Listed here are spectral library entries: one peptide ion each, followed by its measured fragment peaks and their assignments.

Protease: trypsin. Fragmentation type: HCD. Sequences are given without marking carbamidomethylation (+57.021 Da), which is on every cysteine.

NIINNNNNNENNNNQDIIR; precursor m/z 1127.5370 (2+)
155.118	8	?
175.119	57	y1
183.113	9	?
200.140	100	a2
201.099	4	NN-CO internal
212.068	4	?
228.135	76	b2
229.094	9	NN internal
280.130	7	?
288.205	47	y2
323.207	5	b3-H2O
326.109	5	?
341.218	20	b3
343.134	4	?
401.290	29	y3
455.262	6	b4
457.177	6	NNNN internal
516.314	30	y4
554.201	4	?
560.286	5	?
569.311	6	b5
644.377	14	y5
663.317	5	y11-H2O^2
666.327	6	b6-NH3
683.345	6	b6
758.418	30	y6
872.459	27	y7
883.379	6	?
891.907	5	y15-NH3^2
914.858	7	?
940.405	5	?
969.471	6	y8-NH3
979.923	7	?
980.901	5	?
986.505	30	y8
997.461	5	?
1007.490	6	?
1083.510	12	y9-NH3
1094.518	9	?
1100.543	56	y9
1211.581	10	y10-H2O
1212.562	9	y10-NH3
1229.606	33	y10
1230.580	13	?
1280.605	8	?
1326.592	12	y11-NH3
1343.629	34	y11
1440.633	11	y12-NH3
1457.677	29	y12
1458.660	11	?
1537.659	7	?
1554.692	12	y13-NH3
1571.718	32	y13
1668.735	12	y14-NH3
1669.715	6	?
1685.762	25	y14
1782.796	7	y15-NH3
1799.818	25	y15
1800.793	12	?
1879.764	8	?
1896.839	22	y16-NH3
1897.799	15	?
1913.862	32	y16
2037.923	5	?
Certainty: confident

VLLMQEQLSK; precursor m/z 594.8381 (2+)
129.103	56	y1-H2O
130.087	10	y1-NH3
136.076	26	?
147.113	24	y1
156.077	9	?
169.097	8	?
169.134	13	?
173.128	8	LS-CO internal
175.119	9	?
183.150	5	?
185.165	100	a2
186.125	17	?
199.181	12	LL-CO internal
201.124	6	LS internal
213.160	70	b2
214.120	25	?
216.098	5	?
217.138	15	LM-CO internal
227.176	9	LL internal
229.120	5	?
234.145	12	y2
245.133	5	LM internal
246.157	20	?
247.107	5	?
249.162	5	?
256.093	13	?
258.110	5	QE internal
265.118	6	?
268.165	6	?
274.104	12	?
313.189	5	?
319.160	8	?
323.174	6	?
326.245	11	b3
341.183	14	?
347.230	7	y3
359.190	10	?
369.178	13	?
386.168	8	QEQ internal
387.183	6	?
474.774	5	?
475.289	7	y4
481.244	9	?
561.302	22	?
562.297	5	?
586.320	6	precursor-NH3^2
604.329	15	y5
630.288	5	?
672.335	10	?
689.357	43	?
714.385	7	b6
715.362	12	y6-NH3
732.392	27	y6
743.381	5	?
762.369	9	?
802.443	45	?
863.431	56	y7
875.444	12	?
915.541	5	?
948.535	16	?
974.514	5	?
975.502	6	?
976.511	69	y8
1089.603	14	y9
Certainty: confident

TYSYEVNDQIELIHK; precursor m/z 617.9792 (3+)
159.092	5	?
169.098	5	?
171.113	4	?
173.129	7	?
175.120	8	?
183.150	14	?
185.166	8	?
186.125	16	?
192.102	5	?
199.181	5	?
201.124	9	?
211.144	9	?
213.161	5	?
215.139	10	?
223.108	32	?
233.128	14	?
237.124	100	a2
243.136	12	?
251.103	21	?
260.198	10	?
261.126	11	?
265.119	28	b2
266.162	6	y2-H2O
284.172	19	y2
293.113	12	?
314.136	11	?
371.176	6	?
380.145	16	SYE internal
397.257	7	y3
416.262	6	?
496.239	5	?
510.345	7	y4
520.771	8	?
537.289	60	?
556.294	10	?
590.314	8	?
602.339	7	?
639.389	16	y5
673.376	5	?
677.869	5	?
703.401	12	?
734.885	6	?
752.467	9	y6
774.430	11	?
780.353	5	?
785.402	8	y13-H2O^2
796.360	5	?
814.368	5	?
833.931	27	?
863.431	41	?
893.444	5	?
903.469	14	?
976.518	34	?
977.451	8	?
995.555	10	y8
1009.499	7	?
1022.515	5	?
1040.533	16	?
1073.566	12	?
1109.603	16	y9
1153.613	5	?
1208.667	8	y10
1240.648	4	?
1241.636	5	?
Certainty: confident

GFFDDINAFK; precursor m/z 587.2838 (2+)
124.370	3	?
124.654	2	?
129.103	14	y1-H2O
130.086	5	y1-NH3
136.076	5	?
147.113	14	y1
173.128	2	?
177.102	100	a2
183.151	4	?
185.165	3	?
196.236	3	?
199.181	3	?
201.125	5	?
205.098	10	b2
211.144	3	?
217.097	4	?
219.149	5	?
228.133	3	IN internal
233.164	4	?
235.109	3	FD-CO internal
239.209	3	?
263.104	6	FD internal
267.150	5	?
294.183	13	y2
301.188	5	?
333.156	3	NAF internal
343.163	4	DIN internal
365.219	7	y3
378.129	9	FDD internal
445.210	3	?
463.220	3	?
479.265	14	y4
529.226	9	?
592.347	10	y5
631.273	3	?
676.296	6	?
707.375	19	y6
822.405	40	y7
823.398	12	?
969.474	32	y8
1185.733	3	?
Certainty: confident